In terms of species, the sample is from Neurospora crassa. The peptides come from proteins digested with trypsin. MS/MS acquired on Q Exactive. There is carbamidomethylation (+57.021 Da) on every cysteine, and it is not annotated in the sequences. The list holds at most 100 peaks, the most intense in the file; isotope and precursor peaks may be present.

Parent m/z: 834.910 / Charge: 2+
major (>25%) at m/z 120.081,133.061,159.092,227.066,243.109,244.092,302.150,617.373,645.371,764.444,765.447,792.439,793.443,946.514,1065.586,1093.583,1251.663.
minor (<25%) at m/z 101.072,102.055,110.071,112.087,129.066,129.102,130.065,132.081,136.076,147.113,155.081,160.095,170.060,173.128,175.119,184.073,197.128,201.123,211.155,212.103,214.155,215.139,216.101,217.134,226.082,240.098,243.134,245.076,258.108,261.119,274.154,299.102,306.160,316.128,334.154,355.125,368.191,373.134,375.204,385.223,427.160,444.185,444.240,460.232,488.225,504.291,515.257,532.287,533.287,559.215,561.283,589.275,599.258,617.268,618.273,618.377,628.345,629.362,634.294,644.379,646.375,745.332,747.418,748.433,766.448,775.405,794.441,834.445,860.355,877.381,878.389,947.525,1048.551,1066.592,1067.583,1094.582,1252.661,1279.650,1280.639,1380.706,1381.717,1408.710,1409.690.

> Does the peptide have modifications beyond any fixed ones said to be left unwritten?
Nope.

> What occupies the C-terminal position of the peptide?
Asparagine (N)

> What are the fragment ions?
101.072 (imm(Q)), 102.055 (imm(E)), 112.087 (imm(R-17)), 120.081 (imm(F)), 133.061 (y1), 159.092 (imm(W)), 160.095 (imm(W) 13C), 243.109 (y2-18), 244.092 (y2-17), 261.119 (y2), 302.150 (int FPG), 368.191 (b3-17), 373.134 (y3-17), 385.223 (b3), 444.185 (int WEQ), 488.225 (int PGFW), 504.291 (a4), 515.257 (b4-17), 532.287 (b4), 533.287 (b4 13C), 559.215 (y4-17), 617.268 (int PGFWE), 617.373 (a5), 618.273 (int PGFWE 13C), 618.377 (a5 13C), 628.345 (b5-17), 645.371 (b5), 646.375 (b5 13C), 745.332 (int PGFWEQ), 764.444 (a6), 765.447 (a6 13C), 766.448 (a6 13C2), 775.405 (b6-17), 792.439 (b6), 793.443 (b6 13C), 794.441 (b6 13C2), 860.355 (y7-17), 877.381 (y7), 878.389 (y7 13C), 946.514 (b8), 947.525 (b8 13C), 1065.586 (a9), 1066.592 (a9 13C), 1093.583 (b9), 1094.582 (b9 13C), 1251.663 (a10), 1252.661 (a10 13C), 1279.650 (b10), 1380.706 (a11), 1381.717 (a11 13C), 1408.710 (b11)

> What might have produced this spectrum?
  RVEFLFPGFWEQN, 99%

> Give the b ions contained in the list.
b3, b4, b5, b6, b8, b9, b10 and b11.

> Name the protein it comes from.
S-methyl-5'-thioadenosine phosphorylase (NCU03963, Q7RZA5), residues 298 to 310.

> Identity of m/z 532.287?
Ion: b4. m/z: 532.287. Corresponds to the first 4 residues (RVEF), charge 1+.

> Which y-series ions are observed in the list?
y1, y2 and y7.